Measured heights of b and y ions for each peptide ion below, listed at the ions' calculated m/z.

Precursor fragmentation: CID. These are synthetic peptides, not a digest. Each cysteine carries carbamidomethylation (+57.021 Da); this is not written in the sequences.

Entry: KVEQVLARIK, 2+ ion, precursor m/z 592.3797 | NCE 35
(228.171 4) b2
(260.197 2) y2
(357.213 9) b3
(414.277 3) y7++
(416.298 9) y3
(462.785 31) b8++
(478.798 11) y8++
(485.272 8) b4
(487.335 20) y4
(519.327 31) b9++
(528.332 100) y9++
(584.340 71) b5
(600.419 28) y5
(697.424 9) b6
(699.488 25) y6
(768.461 5) b7
(827.546 28) y7
(924.562 7) b8
(956.589 41) y8
(1037.647 8) b9
(1055.657 18) y9

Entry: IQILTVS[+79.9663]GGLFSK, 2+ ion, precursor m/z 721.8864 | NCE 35
(234.145 14) y2
(242.150 71) b2
(304.674 1) y6++
(355.234 65) b3
(381.213 26) y3
(388.173 1) y7++
(468.318 28) b4
(488.231 3) y9++
(494.297 10) y4
(551.319 17) y5
(569.366 20) b5
(601.315 23) y11++
(608.340 36) y6
(665.344 51) y12++
(668.434 29) b6
(775.339 83) y7
(835.432 3) b7
(874.407 34) y8
(892.454 2) b8
(949.475 1) b9
(975.455 98) y9
(1062.559 5) b10
(1088.539 86) y10
(1201.623 100) y11
(1209.628 7) b11
(1296.660 5) b12

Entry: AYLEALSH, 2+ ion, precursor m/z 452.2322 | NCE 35
(156.077 2) y1
(235.108 49) b2
(243.109 9) y2
(335.182 16) y6++
(348.192 23) b3
(356.193 10) y3
(416.714 7) y7++
(427.230 23) y4
(477.234 10) b4
(548.271 6) b5
(556.273 47) y5
(661.356 7) b6
(669.357 100) y6
(748.388 1) b7

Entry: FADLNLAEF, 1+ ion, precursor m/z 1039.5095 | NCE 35
(334.140 2) b3
(447.224 2) b4
(561.267 10) b5
(593.293 7) y5
(674.351 37) b6
(706.377 2) y6
(745.388 49) b7
(821.404 4) y7
(874.430 100) b8
(892.441 2) y8

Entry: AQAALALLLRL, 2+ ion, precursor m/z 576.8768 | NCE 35
(200.103 1) b2
(271.140 2) b3
(288.203 4) y2
(401.287 6) y3
(455.261 10) b5
(511.329 100) b10++
(514.371 4) y4
(526.298 3) b6
(627.455 4) y5
(639.382 3) b7
(698.492 5) y6
(752.466 5) b8
(811.576 2) y7
(865.551 5) b9
(882.614 2) y8
(953.651 3) y9

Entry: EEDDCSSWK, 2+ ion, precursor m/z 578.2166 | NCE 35
(259.092 4) b2
(333.192 38) y2
(334.147 4) y5++
(391.661 2) y6++
(420.224 57) y3
(449.174 36) y7++
(489.146 7) b4
(507.256 100) y4
(513.695 1) y8++
(649.177 2) b5
(667.287 60) y5
(736.209 1) b6
(782.314 28) y6
(823.241 1) b7
(897.341 37) y7
(1009.320 3) b8

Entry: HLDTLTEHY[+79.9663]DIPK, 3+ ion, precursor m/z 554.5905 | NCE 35
(234.116 1) b4++
(244.166 16) y2
(251.150 10) b2
(341.182 3) b6++
(357.250 15) y3
(358.157 3) y5++
(366.177 4) b3
(405.703 2) b7++
(426.686 12) y6++
(467.225 4) b4
(472.277 3) y4
(474.233 8) b8++
(491.208 3) y7++
(541.731 19) y8++
(580.309 4) b5
(595.748 5) b9++
(598.273 1) y9++
(648.797 14) y10++
(653.261 100) b10++
(681.357 4) b6
(706.311 23) y11++
(709.803 27) b11++
(715.306 10) y5
(758.329 6) b12++
(762.853 28) y12++
(810.399 5) b7
(852.365 4) y6

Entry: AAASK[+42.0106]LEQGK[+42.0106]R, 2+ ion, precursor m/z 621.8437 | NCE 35
(175.119 2) y1
(214.119 3) b3
(301.151 5) b4
(345.224 22) y2
(402.246 97) y3
(471.256 25) b5
(515.288 54) y8++
(530.305 69) y4
(550.807 54) y9++
(584.340 36) b6
(586.325 4) y10++
(659.347 100) y5
(713.383 35) b7
(772.431 95) y6
(841.441 46) b8
(898.463 16) b9
(942.537 19) y7
(1029.569 13) y8
(1068.568 36) b10
(1100.606 4) y9